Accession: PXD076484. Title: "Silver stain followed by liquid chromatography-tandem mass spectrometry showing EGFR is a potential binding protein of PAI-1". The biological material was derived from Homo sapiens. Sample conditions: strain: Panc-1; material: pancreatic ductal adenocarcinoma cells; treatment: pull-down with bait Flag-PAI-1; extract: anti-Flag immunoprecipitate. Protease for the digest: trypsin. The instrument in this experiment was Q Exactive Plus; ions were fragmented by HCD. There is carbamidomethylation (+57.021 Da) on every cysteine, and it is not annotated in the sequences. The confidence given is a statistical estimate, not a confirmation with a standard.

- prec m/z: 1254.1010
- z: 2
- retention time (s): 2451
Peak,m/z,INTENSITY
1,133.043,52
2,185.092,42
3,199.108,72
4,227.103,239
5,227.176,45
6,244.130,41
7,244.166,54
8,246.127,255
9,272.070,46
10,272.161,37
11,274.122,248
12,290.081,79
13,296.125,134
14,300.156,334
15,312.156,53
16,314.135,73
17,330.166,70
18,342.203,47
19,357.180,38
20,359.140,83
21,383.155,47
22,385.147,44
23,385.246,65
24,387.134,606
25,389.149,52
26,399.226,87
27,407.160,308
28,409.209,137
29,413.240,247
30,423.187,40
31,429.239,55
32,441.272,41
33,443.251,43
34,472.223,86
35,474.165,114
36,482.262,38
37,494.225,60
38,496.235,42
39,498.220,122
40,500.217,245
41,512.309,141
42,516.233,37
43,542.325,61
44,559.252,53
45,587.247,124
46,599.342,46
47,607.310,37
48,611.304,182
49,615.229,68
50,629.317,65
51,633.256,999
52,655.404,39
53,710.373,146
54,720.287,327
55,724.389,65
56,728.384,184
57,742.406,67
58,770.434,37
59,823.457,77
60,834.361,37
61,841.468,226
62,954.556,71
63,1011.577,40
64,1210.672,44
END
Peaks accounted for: Imm-C(cam) 133.043, internal-SP 185.092, internal-PE-28 199.108, internal-PE 227.103, internal-II 227.176, internal-CL-28 246.127, internal-EC-18 272.070, a(3) 272.161, internal-CL 274.122, internal-EC 290.081, internal-SPE-18 296.125, b(3) 300.156, internal-SEL-18 312.156, internal-SPE 314.135, internal-SEL 330.166, internal-DII 342.203, internal-NEL 357.180, a(4) 385.246, internal-PEC 387.134, y(3)-18 389.149, y(3) 407.160, b(4) 413.240, internal-DIIV 441.272, internal-SELL 443.251, internal-SPEC 474.165, internal-PECL 500.217, b(5) 512.309, b(6) 599.342, y(5) 633.256, b(7)-18 710.373, y(6) 720.287, b(7) 728.384, b(8)-18 823.457, b(8) 841.468, b(9) 954.556, b(10) 1011.577
Peptide matches:
#1 ADIIVSELLGSFADNELSPECLD, probability 0.99
Modifications: only the fixed ones; Matched intensity: 76%; Cleavages seen: 11 of 22; Protein match: Protein arginine N-methyltransferase 5 (PRMT5, O14744); Protein positions: 429-451; Order not fixed by the main ion series: A1-I3, S11-L17, P19-E20, C21-D23